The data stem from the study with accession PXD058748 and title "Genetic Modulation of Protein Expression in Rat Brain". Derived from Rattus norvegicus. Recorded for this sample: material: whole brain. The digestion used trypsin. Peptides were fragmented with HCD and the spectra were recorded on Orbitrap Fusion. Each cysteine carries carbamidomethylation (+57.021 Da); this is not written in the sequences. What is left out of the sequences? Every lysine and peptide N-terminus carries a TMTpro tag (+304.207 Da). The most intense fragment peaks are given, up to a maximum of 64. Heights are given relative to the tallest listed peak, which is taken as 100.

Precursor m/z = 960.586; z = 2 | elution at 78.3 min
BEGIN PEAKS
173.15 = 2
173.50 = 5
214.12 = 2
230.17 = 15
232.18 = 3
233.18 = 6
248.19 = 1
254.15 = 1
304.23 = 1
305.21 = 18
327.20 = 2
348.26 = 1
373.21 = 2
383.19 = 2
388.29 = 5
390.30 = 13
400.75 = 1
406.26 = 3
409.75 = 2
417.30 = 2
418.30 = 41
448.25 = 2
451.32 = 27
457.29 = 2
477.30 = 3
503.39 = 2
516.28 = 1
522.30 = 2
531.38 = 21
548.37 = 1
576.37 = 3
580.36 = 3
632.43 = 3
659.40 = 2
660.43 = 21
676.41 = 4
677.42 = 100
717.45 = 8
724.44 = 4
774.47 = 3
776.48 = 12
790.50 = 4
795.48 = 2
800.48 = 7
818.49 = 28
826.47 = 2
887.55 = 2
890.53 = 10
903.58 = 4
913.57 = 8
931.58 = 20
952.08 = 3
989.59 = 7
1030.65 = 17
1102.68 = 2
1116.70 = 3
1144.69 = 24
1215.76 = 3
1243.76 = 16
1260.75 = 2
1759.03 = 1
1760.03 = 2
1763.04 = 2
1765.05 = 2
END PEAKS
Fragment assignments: 451.32 (y1 +K), 580.36 (y2 +E), 677.42 (y3 +P), 776.48 (y4 +V), 890.53 (y5 +N), 989.59 (y6 +V), 1102.68 (y7 +I), 1260.75 (y9 +GT), 418.30 (b1 +L), 531.38 (b2 +L), 660.43 (b3 +E), 717.45 (b4 +G), 818.49 (b5 +T), 931.58 (b6 +I), 1030.65 (b7 +V), 1144.69 (b8 +N), 1243.76 (b9 +V), 659.40 (y3-H2O), 800.48 (b5-H2O), 913.57 (b6-H2O), 390.30 (a1), 503.39 (a2), 632.43 (a3), 790.50 (a5), 903.58 (a6), 1116.70 (a8), 1215.76 (a9), 952.08 (precursor-NH3²⁺), 214.12 (internal VN), 327.20 (internal IVN), 305.21 (whole tag)
Putative peptide: LLEGTIVNVPEK
Match probability: 0.99
Close rivals: none found
Molecular formula: C75[13C]14H152N16[15N]4O25 | Theoretical neutral mass: 1919.1589 Da | Share of listed intensity explained: 83% | Backbone bonds with an ion: 11 of 11 | Source protein: ATP-dependent clpX-like chaperone, mitochondrial (Clpx, Q5U2U0)